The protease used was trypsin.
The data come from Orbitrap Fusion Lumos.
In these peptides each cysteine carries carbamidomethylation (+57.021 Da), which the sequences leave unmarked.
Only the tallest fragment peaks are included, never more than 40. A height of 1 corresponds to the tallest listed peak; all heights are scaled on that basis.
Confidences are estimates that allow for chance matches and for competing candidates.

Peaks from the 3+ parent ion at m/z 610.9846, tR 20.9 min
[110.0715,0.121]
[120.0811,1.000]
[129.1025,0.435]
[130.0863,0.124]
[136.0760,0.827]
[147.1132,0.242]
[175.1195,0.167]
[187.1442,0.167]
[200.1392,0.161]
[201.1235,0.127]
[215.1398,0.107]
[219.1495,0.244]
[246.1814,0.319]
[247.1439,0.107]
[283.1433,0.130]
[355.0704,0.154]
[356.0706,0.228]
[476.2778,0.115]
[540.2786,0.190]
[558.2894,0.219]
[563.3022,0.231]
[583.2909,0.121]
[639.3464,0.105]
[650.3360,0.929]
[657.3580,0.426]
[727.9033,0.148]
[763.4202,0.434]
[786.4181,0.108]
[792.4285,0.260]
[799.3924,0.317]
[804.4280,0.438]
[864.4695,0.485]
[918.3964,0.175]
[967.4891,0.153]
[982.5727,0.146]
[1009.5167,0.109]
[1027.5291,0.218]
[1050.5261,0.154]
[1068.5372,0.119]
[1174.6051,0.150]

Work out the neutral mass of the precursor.
From (m/z − 1.00728) × 3 we get 1829.932 Da.

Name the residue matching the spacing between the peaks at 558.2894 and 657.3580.
The distance between the peaks is 99.0686, which fits the residue mass of valine (V), 99.0684.

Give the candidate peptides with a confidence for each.
KEAQTVFYTLSSTEVK (probable, 90%)

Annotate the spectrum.
147.1132 → y1
246.1814 → y2
563.3022 → y5
650.3360 → y6
763.4202 → y7
864.4695 → y8
1027.5291 → y9
1174.6051 → y10
558.2894 → b5
657.3580 → b6
804.4280 → b7
967.4891 → b8
1068.5372 → b9
129.1025 → y1-H2O
130.0863 → y1-NH3
1009.5167 → y9-H2O
540.2786 → b5-H2O
639.3464 → b6-H2O
786.4181 → b7-H2O
1050.5261 → b9-H2O
187.1442 → int. TL-CO
201.1235 → int. TV
215.1398 → int. TL
219.1495 → int. VF-CO
247.1439 → int. VF
120.0811 → imm F
136.0760 → imm Y

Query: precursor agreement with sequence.
The theoretical value, m/z 610.9876, yields a relative error of -5.0 ppm.

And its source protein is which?
Transcriptional activator HlyU (hlyU, P52695), residues 78 to 93.